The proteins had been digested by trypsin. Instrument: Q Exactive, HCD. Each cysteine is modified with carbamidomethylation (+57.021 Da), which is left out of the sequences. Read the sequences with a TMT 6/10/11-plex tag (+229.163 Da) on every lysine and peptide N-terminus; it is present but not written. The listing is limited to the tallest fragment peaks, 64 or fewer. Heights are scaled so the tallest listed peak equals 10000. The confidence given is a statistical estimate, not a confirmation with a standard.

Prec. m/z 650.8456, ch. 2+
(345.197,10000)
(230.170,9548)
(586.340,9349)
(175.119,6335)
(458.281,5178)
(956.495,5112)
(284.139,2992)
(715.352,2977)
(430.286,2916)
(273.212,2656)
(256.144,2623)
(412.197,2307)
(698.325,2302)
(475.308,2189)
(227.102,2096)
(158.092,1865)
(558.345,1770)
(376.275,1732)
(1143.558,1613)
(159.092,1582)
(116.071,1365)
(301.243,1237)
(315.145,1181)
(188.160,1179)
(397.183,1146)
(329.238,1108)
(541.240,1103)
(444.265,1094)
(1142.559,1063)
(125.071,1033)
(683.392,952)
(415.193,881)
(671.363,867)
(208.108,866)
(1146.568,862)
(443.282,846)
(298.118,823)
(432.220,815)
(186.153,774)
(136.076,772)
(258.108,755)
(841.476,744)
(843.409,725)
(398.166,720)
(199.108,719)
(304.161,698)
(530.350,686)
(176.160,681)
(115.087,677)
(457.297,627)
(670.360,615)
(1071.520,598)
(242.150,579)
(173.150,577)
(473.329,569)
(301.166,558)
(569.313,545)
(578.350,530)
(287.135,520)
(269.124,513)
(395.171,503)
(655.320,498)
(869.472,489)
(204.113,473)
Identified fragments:
y1 +R 175.12
y2 +E 304.16
y3 +Q 432.22
y5 +PW 715.35
y6 +Q 843.41
y7 +I 956.50
b1 +D 345.20
b2 +I 458.28
b3 +Q 586.34
b4 +P 683.39
b5 +W 869.47
y1-17 158.09
y2-17 287.14
y3-17 415.19
y5-17 698.33
b3-17 569.31
a2 430.29
a3 558.35
a5 841.48
int(IQ) 242.15
int(PW-28) 256.14
int(QE) 258.11
int(PW) 284.14
int(WQ) 315.15
int(QPW) 412.20
int(PWQE) 541.24
imm(W) 159.09
cleaved tag 230.17
Proposed sequence: DIQPWQER (prob. 0.99)
Calculated monoisotopic mass: 1299.6774 Da
Precursor mass error: -0.6 ppm
Matched intensity: 69%
Cleavages seen: 7 of 7
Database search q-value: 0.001
Neutral mass: 1299.677 Da
Order not fixed by the main ion series: none